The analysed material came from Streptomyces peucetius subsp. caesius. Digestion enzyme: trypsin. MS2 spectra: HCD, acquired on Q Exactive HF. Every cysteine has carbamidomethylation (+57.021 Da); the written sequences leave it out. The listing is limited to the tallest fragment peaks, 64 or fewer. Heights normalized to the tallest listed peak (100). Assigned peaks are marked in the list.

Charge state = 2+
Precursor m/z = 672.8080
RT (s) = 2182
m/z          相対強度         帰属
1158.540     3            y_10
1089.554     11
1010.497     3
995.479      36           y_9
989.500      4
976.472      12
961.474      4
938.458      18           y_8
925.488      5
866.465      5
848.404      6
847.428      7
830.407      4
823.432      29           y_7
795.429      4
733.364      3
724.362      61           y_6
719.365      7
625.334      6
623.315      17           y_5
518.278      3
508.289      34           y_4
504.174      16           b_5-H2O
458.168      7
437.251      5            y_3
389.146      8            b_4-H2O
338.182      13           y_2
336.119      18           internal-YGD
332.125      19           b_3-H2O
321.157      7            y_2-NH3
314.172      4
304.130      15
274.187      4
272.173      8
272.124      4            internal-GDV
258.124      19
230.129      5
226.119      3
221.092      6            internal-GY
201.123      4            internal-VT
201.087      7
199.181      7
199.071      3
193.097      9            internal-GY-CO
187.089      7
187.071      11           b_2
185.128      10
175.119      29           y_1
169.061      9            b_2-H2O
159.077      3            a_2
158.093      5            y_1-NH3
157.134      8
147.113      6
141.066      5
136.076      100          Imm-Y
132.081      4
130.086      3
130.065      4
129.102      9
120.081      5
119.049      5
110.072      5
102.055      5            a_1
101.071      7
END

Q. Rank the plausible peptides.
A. EGYGDVTDAVYR
Chance of being right: 0.99

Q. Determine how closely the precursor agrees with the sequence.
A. A theoretical m/z of 672.8070 puts the error at +1.6 ppm.

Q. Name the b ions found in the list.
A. b2.

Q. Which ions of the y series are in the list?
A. y1, y2, y3, y4, y5, y6, y7, y8, y9 and y10.